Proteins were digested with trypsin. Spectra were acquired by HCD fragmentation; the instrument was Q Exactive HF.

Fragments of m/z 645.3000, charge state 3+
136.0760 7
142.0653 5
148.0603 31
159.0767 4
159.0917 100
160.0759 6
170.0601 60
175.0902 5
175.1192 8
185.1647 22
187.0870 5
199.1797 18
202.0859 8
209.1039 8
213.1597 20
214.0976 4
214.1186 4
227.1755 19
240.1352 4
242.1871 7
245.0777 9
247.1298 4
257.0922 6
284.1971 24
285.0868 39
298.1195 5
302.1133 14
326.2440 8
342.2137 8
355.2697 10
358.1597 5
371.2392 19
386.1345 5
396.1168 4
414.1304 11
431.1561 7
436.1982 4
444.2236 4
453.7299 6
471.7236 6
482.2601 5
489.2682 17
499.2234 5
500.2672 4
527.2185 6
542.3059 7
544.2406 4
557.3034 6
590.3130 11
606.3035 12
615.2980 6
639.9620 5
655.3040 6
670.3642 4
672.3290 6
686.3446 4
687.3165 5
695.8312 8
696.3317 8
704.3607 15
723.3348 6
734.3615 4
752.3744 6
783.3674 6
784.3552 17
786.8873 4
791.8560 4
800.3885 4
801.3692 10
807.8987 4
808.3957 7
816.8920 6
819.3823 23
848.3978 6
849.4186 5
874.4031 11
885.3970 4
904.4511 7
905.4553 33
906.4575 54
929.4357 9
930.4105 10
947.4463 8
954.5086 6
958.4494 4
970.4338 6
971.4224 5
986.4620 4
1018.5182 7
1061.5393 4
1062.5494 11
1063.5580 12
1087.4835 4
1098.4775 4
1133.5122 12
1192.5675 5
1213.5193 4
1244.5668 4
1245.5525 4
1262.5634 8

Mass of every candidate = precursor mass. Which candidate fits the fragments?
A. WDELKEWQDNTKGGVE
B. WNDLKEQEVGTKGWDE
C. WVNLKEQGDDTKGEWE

(A)

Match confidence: confident, 99%
Peak annotations:
  148.0603 y1
  159.0917 immonium W
  214.1186 int GGV
  247.1298 y2
  302.1133 b2
  342.2137 int KGGV
  358.1597 int DEL
  431.1561 b3
  444.2236 int KEW
  489.2682 y5
  500.2672 int ELKE
  544.2406 b4
  590.3130 y6
  655.3040 b5-NH3
  672.3290 b5
  686.3446 y7-H2O
  687.3165 y12-NH3 2+
  695.8312 y12 2+
  696.3317 y12 2+ iso1
  704.3607 y7
  752.3744 y13 2+
  783.3674 b6-H2O
  784.3552 b6-NH3
  801.3692 b6
  807.8987 y14-H2O 2+
  808.3957 y14-NH3 2+
  816.8920 y14 2+
  819.3823 y8
  874.4031 y15 2+
  885.3970 b15-NH3 2+
  929.4357 y9-H2O
  930.4105 y9-NH3
  947.4463 y9
  970.4338 b7-NH3
  1098.4775 b8-NH3
  1133.5122 y10
  1213.5193 b9-NH3
  1244.5668 y11-H2O
  1245.5525 y11-NH3
  1262.5634 y11
Probably co-isolated: ILGVPSYADPVR/2 at m/z 643.86, with y1 175.1192, b2 227.1755, b3 284.1971, y3 371.2392, y5 557.3034, y8 904.4511